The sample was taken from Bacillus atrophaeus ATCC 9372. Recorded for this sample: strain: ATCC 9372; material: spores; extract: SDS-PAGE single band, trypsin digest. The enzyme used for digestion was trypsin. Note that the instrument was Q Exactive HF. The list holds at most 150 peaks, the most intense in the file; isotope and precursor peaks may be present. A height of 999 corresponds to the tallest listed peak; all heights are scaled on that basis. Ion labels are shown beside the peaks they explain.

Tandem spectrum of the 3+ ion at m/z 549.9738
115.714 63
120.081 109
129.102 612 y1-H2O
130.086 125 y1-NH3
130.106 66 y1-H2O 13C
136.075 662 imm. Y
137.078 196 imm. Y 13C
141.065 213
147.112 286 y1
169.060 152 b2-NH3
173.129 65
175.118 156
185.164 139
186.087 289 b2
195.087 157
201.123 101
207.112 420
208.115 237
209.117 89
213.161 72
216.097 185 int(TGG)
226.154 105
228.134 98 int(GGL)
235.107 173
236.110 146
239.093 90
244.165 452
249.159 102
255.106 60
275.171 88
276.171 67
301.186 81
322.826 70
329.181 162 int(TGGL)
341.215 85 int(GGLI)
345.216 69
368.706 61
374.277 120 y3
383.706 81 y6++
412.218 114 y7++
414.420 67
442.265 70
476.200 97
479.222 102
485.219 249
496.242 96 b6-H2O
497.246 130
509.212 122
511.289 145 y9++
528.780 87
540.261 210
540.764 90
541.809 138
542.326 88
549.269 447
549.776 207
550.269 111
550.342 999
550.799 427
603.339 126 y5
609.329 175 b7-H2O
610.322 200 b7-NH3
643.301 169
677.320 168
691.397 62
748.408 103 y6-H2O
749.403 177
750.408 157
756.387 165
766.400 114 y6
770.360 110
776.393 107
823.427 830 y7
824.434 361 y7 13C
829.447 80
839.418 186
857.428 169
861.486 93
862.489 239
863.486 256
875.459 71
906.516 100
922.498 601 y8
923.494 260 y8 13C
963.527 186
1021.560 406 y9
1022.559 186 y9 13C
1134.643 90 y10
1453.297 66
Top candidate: ANTGGLIVVGYNDKVK - 0.99
Modified residues: none; Chemical formula: C73H122N20O23; Precursor mass error: +0.2 ppm; Backbone bonds with an ion: 9 of 15; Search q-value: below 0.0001; Taxon: Bacillus atrophaeus; Order not fixed by the main ion series: A1-N2, T3-L6, N12-D13, K14-V15
Likely also present: HGMGFILTPK [z=2] - b2 at 195.087; y2 at 244.165; b6 at 643.301; b7 at 756.387; b8 at 857.428; y9 at 963.527